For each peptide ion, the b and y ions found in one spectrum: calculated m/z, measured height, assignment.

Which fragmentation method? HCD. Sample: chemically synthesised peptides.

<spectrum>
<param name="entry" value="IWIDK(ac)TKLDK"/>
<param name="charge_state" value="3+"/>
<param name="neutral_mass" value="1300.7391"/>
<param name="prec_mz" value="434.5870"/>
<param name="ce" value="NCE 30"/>
<mz>147.113 262.140 300.171 375.224 387.740 445.253 501.795 503.319 594.835 604.366 774.472 889.499 927.530 1002.583</mz>
<intensity>270 130 310 130 140 420 1000 90 470 170 220 860 10 170</intensity>
<ion>"y1" "y2" "b2" "y3" "y6 2+" "y7 2+" "y8 2+" "y4" "y9 2+" "y5" "y6" "y7" "b7" "y8"</ion>
</spectrum>

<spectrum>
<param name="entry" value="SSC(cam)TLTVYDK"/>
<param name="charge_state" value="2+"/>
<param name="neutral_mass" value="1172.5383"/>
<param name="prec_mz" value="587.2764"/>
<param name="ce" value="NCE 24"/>
<mz>147.113 175.071 262.140 335.102 425.203 436.150 500.244 524.271 543.760 549.234 625.319 650.281 738.403 749.350 839.451 912.413 999.482 1086.514</mz>
<intensity>120 330 170 90 330 90 1000 220 140 60 630 40 480 10 880 60 620 40</intensity>
<ion>"y1" "b2" "y2" "b3" "y3" "b4" "y8 2+" "y4" "y9 2+" "b5" "y5" "b6" "y6" "b7" "y7" "b8" "y8" "y9"</ion>
</spectrum>

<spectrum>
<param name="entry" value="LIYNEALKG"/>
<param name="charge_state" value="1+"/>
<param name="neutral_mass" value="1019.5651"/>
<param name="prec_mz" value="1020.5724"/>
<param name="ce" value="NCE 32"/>
<mz>204.134 227.175 317.218 388.255 390.239 504.282 517.298 631.341 633.324 704.361 794.404 817.445 907.488 945.540</mz>
<intensity>520 620 210 430 250 220 310 280 800 1000 530 190 100 80</intensity>
<ion>"y2" "b2" "y3" "y4" "b3" "b4" "y5" "y6" "b5" "b6" "y7" "b7" "y8" "b8"</ion>
</spectrum>

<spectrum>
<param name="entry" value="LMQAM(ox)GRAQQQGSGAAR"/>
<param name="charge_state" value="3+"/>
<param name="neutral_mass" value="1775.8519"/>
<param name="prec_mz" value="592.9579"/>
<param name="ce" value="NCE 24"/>
<mz>245.132 373.190 444.228 461.247 502.244 518.268 566.273 591.263 593.805 630.303 646.327 658.814 667.323 702.842 766.871 774.385 832.391</mz>
<intensity>178 133 44 22 44 156 89 44 333 89 89 22 244 600 1000 44 89</intensity>
<ion>"b2" "b3" "b4" "y5" "b9 2+" "y6" "b10 2+" "b5" "y12 2+" "b11 2+" "y7" "b12 2+" "y13 2+" "y14 2+" "y15 2+" "y8" "y16 2+"</ion>
</spectrum>

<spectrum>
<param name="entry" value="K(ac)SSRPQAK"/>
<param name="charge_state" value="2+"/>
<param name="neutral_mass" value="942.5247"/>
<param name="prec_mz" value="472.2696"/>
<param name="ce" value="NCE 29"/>
<mz>147.113 218.150 258.145 346.208 363.698 399.217 501.278 686.394 726.389 773.426 797.426</mz>
<intensity>590 120 210 150 120 70 60 230 160 1000 200</intensity>
<ion>"y1" "y2" "b2" "y3" "b6 2+" "b7 2+" "b4" "y6" "b6" "y7" "b7"</ion>
</spectrum>

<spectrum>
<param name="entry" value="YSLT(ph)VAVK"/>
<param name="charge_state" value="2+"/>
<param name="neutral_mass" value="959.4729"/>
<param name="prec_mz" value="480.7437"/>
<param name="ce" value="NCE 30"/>
<mz>147.113 246.181 251.103 317.218 355.696 416.287 597.301 710.385 797.417</mz>
<intensity>510 260 470 430 50 240 90 270 1000</intensity>
<ion>"y1" "y2" "b2" "y3" "y6 2+" "y4" "y5" "y6" "y7"</ion>
</spectrum>

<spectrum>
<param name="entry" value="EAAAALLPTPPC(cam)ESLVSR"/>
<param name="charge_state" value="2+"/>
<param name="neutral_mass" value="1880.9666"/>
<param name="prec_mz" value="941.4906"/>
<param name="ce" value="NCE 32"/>
<mz>175.119 201.087 262.151 272.124 343.161 414.198 522.761 527.282 561.336 621.811 640.366 678.353 947.461 1044.514 1145.562 1242.615 1355.699 1468.783 1539.820</mz>
<intensity>10 20 20 70 70 180 100 260 40 10 50 20 20 140 30 1000 130 40 20</intensity>
<ion>"y1" "b2" "y2" "b3" "b4" "b5" "y9 2+" "b6" "y5" "y11 2+" "b7" "y12 2+" "y8" "y9" "y10" "y11" "y12" "y13" "y14"</ion>
</spectrum>

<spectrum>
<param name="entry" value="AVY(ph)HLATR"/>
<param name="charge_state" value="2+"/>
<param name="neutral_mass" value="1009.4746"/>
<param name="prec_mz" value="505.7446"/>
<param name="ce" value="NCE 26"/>
<mz>171.113 175.119 276.167 299.177 347.204 414.142 420.692 460.288 470.226 551.201 597.347 664.285 735.323 836.370 840.376</mz>
<intensity>170 110 120 60 370 260 1000 310 400 160 420 180 100 40 570</intensity>
<ion>"b2" "y1" "y2" "y5 2+" "y3" "b3" "y6 2+" "y4" "y7 2+" "b4" "y5" "b5" "b6" "b7" "y6"</ion>
</spectrum>

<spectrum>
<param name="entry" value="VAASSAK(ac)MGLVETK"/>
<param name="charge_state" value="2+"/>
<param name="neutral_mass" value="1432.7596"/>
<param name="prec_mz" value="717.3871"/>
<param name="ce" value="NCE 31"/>
<mz>147.113 171.113 242.150 248.160 329.182 377.203 416.214 474.265 476.271 487.251 509.784 553.300 589.356 596.816 632.334 646.377 657.357 667.853 777.417 788.397 845.419 947.523 958.503 1018.560 1105.592 1192.624 1263.661 1334.698</mz>
<intensity>110 1000 390 360 180 290 100 100 330 90 60 50 100 40 30 720 60 20 890 50 30 620 40 500 540 530 350 100</intensity>
<ion>"y1" "b2" "b3" "y2" "b4" "y3" "b5" "y8 2+" "y4" "b6" "y9 2+" "y10 2+" "y5" "y11 2+" "y12 2+" "y6" "b7" "y13 2+" "y7" "b8" "b9" "y8" "b10" "y9" "y10" "y11" "y12" "y13"</ion>
</spectrum>

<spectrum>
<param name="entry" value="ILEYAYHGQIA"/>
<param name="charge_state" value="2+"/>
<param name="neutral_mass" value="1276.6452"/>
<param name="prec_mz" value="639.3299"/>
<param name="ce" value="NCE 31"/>
<mz>203.139 227.175 356.218 519.281 525.278 538.264 590.318 688.341 759.378 890.441 922.442 947.462 1051.484 1075.521 1164.568</mz>
<intensity>180 1000 200 20 310 60 20 170 220 20 440 20 760 320 250</intensity>
<ion>"y2" "b2" "b3" "b4" "y5" "b9 2+" "b5" "y6" "y7" "b7" "y8" "b8" "y9" "b9" "y10"</ion>
</spectrum>

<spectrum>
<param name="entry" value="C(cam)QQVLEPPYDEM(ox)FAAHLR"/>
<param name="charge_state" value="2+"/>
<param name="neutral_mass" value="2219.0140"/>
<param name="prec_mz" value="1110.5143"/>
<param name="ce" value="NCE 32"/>
<mz>175.119 288.203 289.096 417.155 425.262 496.299 516.224 567.336 629.308 714.405 731.843 758.350 861.440 990.483 1365.626 1462.678 1704.805</mz>
<intensity>110 80 690 1000 80 70 570 50 160 50 200 50 50 100 80 420 50</intensity>
<ion>"y1" "y2" "b2" "b3" "y3" "y4" "b4" "y5" "b5" "y6" "y12 2+" "b6" "y7" "y8" "y11" "y12" "y14"</ion>
</spectrum>

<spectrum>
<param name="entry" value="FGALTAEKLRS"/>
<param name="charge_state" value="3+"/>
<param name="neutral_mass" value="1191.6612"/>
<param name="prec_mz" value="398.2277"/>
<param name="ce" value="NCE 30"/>
<mz>106.050 205.097 262.151 276.134 316.690 352.208 375.235 402.732 459.274 494.793 503.330 523.304 544.317 632.373 703.410 804.457 917.541</mz>
<intensity>70 210 80 60 30 160 220 590 400 260 310 1000 10 430 680 780 110</intensity>
<ion>"y1" "b2" "y2" "b3" "y5 2+" "y6 2+" "y3" "y7 2+" "y8 2+" "y9 2+" "y4" "y10 2+" "b10 2+" "y5" "y6" "y7" "y8"</ion>
</spectrum>

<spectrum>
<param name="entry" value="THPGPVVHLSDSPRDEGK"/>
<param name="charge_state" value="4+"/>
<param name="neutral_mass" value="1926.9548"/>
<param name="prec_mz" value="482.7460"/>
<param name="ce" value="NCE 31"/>
<mz>147.113 167.092 204.134 239.114 333.177 394.698 413.222 414.202 447.225 495.728 512.599 531.606 552.270 563.957 589.309 614.309 620.799 670.334 688.378 701.358 719.868 768.394 788.390 796.905 903.417 990.449 1103.533 1240.592</mz>
<intensity>110 290 140 1000 90 210 20 90 20 80 340 210 250 700 60 20 420 270 70 70 50 240 170 470 80 230 130 60</intensity>
<ion>"y1" "y3 2+" "y2" "b2" "y3" "y7 2+" "b8 2+" "y11 3+" "y12 3+" "y9 2+" "y14 3+" "y15 3+" "y10 2+" "y16 3+" "b6" "b12 2+" "y11 2+" "y12 2+" "b7" "y6" "y13 2+" "y14 2+" "y7" "y15 2+" "y8" "y9" "y10" "y11"</ion>
</spectrum>